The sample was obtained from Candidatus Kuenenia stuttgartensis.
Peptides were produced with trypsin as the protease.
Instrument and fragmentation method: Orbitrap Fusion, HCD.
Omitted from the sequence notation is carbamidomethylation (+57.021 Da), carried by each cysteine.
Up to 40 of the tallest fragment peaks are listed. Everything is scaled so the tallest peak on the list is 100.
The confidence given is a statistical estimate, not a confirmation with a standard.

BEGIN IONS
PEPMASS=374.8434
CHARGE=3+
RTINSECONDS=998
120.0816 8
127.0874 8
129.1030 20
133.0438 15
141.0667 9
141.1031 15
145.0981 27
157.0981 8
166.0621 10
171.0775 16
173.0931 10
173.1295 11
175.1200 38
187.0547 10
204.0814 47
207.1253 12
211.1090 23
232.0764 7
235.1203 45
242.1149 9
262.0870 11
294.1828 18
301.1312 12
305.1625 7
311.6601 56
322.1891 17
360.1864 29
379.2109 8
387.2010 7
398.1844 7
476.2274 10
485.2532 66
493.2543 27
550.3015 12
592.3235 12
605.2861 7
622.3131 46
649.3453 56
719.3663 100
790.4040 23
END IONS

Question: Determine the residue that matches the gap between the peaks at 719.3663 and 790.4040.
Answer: The peaks are 71.0377 apart, matching alanine (A) with residue mass 71.0371.

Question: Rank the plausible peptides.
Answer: ATCAPHYFR
Posterior probability: 0.99

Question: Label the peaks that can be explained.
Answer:
120.08 F immonium
133.04 C(cam) immonium
145.10 a2
173.09 b2
175.12 y1
204.08 int(CA-CO)
207.13 int(PH-CO)
232.08 int(CA)
235.12 int(PH)
262.09 int(TC)
301.13 int(HY)
305.16 y2-NH3
311.66 y4^2
322.19 y2
360.19 y5^2
398.18 int(PHY)
485.25 y3
605.29 y4-NH3
622.31 y4
719.37 y5
790.40 y6
Likely interfering peptide: VGVNGFR, 2+, precursor 374.71. Ions: b2 157.10, y3 379.21, y4 493.25, y5 592.32, y6 649.35